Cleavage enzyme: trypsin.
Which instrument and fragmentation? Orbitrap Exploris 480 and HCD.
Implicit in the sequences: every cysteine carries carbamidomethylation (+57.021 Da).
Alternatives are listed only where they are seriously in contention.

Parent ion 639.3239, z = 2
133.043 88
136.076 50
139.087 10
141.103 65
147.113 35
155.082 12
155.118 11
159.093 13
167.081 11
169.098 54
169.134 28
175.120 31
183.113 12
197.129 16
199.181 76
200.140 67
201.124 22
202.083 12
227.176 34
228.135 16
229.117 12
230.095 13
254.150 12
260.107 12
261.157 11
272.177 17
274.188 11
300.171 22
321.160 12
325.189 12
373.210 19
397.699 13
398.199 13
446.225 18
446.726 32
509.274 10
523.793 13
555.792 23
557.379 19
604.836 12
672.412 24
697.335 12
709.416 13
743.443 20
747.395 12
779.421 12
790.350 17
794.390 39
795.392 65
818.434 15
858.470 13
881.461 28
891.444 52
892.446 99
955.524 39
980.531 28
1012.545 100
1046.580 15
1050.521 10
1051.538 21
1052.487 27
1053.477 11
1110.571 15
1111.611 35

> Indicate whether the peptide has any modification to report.
No.

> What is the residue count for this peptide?
12 residues long.

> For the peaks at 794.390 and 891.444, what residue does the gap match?
That is a gap of 97.054, so it matches proline (P) (residue mass 97.053).

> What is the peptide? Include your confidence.
IICPPGMAYGAK
Match confidence: 0.99

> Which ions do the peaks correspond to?
- y1, 147.113
- y5, 509.274
- y7, 697.335
- y8, 794.390
- y8(2+), 397.699
- y9, 891.444
- y9(2+), 446.225
- b2, 227.176
- y2-H2O, 200.140
- y2-NH3, 201.124
- a2, 199.181
- internal GMA, 260.107
- imm(C(cam)), 133.043
- imm(Y), 136.076
- y8(2+) iso1, 398.199